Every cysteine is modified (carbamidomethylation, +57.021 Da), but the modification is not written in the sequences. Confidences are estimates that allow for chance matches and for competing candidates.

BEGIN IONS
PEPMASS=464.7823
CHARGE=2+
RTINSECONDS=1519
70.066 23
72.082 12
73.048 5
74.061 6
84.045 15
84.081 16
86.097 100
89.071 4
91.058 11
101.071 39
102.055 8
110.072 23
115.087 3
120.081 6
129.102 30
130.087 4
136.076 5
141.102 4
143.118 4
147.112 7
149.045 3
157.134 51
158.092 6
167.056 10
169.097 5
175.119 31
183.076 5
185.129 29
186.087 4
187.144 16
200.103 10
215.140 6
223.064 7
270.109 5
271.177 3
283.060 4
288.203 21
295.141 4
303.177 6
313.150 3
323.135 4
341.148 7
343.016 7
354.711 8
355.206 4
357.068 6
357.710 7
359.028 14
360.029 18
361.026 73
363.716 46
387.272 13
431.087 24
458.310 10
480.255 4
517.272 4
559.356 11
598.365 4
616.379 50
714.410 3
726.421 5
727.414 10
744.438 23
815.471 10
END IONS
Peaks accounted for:
m/z 86.097: imm(L/I)
m/z 157.134: a2+
m/z 616.379: y6+
m/z 363.716: y7-H2O++
m/z 101.071: imm(Q)
m/z 175.119: y1+
m/z 185.129: b2+
m/z 744.438: y7+
m/z 288.203: y2+
m/z 84.045: imm(Q-NH3)
m/z 387.272: y3+
m/z 72.082: imm(V)
m/z 559.356: y5+
m/z 458.310: y4+
m/z 200.103: int. AQ
m/z 815.471: y8+
m/z 727.414: y7-NH3+
m/z 74.061: imm(T)
m/z 158.092: y1-NH3+
m/z 726.421: y7-H2O+
m/z 598.365: y6-H2O+
m/z 186.087: int. QG
m/z 271.177: y2-NH3+
Match: LAQGTAVLR, 0.99
Modifications: none | Monoisotopic mass: 927.5502 Da | Mass error: -0.1 ppm | Matched intensity: 55% | Bonds covered: 8 of 8 | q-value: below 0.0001 | From protein: Deferrochelatase (FRAAL1401, Q0RQW3) | Neutral mass: 927.550 Da

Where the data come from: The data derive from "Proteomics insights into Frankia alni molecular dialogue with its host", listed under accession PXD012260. The sample material stems from Frankia alni ACN14a. Recorded for this sample: strain: ACN14a. Proteolysis: trypsin. Run on Q Exactive.